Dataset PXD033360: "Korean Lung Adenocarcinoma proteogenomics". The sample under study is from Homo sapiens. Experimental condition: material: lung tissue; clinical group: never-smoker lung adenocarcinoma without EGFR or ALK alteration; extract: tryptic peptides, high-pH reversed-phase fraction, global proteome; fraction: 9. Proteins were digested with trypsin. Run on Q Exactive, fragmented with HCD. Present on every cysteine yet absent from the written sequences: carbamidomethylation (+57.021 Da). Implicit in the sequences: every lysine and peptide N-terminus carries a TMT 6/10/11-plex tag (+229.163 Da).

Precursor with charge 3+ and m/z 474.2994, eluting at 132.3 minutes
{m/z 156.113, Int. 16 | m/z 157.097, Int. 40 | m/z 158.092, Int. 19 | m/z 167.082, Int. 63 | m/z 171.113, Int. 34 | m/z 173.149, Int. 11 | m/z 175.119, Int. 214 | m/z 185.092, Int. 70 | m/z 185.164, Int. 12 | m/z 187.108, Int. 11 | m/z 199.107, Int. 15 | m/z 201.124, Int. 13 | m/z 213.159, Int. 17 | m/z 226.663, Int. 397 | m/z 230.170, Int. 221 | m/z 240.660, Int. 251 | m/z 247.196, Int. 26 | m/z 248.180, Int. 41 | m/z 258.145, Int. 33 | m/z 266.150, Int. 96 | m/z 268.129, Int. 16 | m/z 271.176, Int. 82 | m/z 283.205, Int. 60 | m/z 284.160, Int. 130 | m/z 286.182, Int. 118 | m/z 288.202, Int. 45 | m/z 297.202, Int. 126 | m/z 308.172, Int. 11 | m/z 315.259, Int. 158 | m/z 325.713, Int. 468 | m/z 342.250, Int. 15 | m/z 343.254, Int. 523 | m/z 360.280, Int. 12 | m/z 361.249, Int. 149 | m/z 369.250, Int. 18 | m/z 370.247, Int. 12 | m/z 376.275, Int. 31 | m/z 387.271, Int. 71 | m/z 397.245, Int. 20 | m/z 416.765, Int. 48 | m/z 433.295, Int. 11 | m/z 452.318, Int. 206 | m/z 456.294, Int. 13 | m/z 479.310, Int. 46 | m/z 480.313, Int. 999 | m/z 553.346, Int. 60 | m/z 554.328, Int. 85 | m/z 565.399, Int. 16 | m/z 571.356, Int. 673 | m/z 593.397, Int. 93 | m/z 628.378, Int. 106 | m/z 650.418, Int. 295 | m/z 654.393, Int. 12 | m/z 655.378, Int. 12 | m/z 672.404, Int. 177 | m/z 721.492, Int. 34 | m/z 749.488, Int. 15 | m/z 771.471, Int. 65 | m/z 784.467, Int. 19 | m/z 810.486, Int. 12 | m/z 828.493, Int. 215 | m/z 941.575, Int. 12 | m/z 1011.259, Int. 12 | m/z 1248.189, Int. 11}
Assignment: LHLGVTPSVIR, 0.99
Elemental formula: C62[13C]4H114N17[15N]O16
Theoretical neutral mass: 1419.8765 Da
Error: -0.1 ppm
Explained intensity: 86%
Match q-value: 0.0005
Protein: Tripeptidyl-peptidase 1 (TPP1, O14773)
Location: 196-206
Neutral mass: 1419.876 Da
Order not shown by the fragments: P7-S8
Explained peaks:
480.31 b2
571.36 y5
343.25 b1
325.71 b4++
650.42 b4
240.66 b2++
230.17 intact tag
828.49 y8
175.12 y1
452.32 a2
672.40 y6
315.26 a1
284.16 int(PSV)
297.20 b3++
286.18 y5++
266.15 int(PSV-H2O)
593.40 b3
554.33 y5-NH3
271.18 y2-NH3
387.27 y3
185.09 int(PS)
771.47 y7
167.08 int(PS-H2O)
553.35 y5-H2O
416.77 b6-H2O++
288.20 y2
157.10 int(GV)
171.11 int(LG)
721.49 a5
258.15 int(GVT)
397.25 int(PSVI)
158.09 y1-NH3
213.16 int(VI)
565.40 a3
749.49 b5
199.11 int(TP)
456.29 y4-H2O
201.12 int(VT)
941.58 y9
654.39 y6-H2O
185.16 int(VI-CO)
810.49 y8-H2O
370.25 y3-NH3
655.38 y6-NH3
187.11 int(SV)
308.17 int(HLG)